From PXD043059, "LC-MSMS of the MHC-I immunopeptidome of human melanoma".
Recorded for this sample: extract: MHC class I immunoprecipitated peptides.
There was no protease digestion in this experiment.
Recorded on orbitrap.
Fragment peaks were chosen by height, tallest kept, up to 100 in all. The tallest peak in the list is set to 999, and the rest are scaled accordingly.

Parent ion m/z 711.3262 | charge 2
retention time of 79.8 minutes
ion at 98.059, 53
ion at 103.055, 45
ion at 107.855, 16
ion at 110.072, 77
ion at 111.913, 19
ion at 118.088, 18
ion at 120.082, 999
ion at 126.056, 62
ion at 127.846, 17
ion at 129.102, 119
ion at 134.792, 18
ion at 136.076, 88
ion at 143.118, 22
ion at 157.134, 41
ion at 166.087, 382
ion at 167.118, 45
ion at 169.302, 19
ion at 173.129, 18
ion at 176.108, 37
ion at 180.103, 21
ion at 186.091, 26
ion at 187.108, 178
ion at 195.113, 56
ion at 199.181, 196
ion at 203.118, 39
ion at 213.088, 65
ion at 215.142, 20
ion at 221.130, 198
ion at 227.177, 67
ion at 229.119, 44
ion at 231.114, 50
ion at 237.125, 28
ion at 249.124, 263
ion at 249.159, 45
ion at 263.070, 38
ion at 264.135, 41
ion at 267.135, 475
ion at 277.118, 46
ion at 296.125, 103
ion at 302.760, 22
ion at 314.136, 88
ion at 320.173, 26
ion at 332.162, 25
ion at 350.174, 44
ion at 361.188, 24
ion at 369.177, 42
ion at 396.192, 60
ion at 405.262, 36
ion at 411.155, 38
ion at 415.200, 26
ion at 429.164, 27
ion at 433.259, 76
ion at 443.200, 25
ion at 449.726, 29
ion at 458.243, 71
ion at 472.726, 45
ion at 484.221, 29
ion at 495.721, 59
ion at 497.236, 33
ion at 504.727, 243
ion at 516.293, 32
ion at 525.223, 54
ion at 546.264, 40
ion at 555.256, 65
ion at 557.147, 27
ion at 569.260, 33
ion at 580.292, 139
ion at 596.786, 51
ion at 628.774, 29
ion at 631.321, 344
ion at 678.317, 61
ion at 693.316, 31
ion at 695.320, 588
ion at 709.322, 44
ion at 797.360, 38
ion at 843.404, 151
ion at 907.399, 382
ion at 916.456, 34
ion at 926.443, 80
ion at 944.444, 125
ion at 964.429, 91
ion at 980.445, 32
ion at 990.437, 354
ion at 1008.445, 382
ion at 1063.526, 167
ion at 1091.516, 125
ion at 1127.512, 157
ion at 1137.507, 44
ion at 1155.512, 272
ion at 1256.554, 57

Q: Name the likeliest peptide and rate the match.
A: RYLM[Oxidation]DPDTFTF
Assignment confidence: 99%
Competing matches: none close

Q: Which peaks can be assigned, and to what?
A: y1 +F (166.087) | y2 +T (267.135) | b2 +RY (320.173) | b3 +L (433.259) | b4 +M[Oxidation] (580.292) | b5 +D (695.320) | b7 +PD (907.399) | b8 +T (1008.445) | b8++ (504.727) | b9 +F (1155.512) | b10 +T (1256.554) | y2-H2O (249.124) | y3-H2O (396.192) | y4-H2O (497.236) | y6-H2O (709.322) | b4-CH4SO (516.293) | b5-CH4SO (631.321) | b7-CH4SO (843.404) | b8-CH4SO (944.444) | b8-H2O (990.437) | b8-H2O++ (495.721) | b9-CH4SO (1091.516) | b9-H2O (1137.507) | b9-H2O++ (569.260) | a3 (405.262) | int DP (213.088) | int M[Oxidation]D (263.070) | int PDT-H2O (296.125) | int PDT (314.136) | int TFT-H2O (332.162) | int TFT (350.174) | int DPDT (429.164) | immonium F (120.082) | immonium Y (136.076)

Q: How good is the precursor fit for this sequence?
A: The m/z calculates to 711.3239, so the error is +3.2 ppm.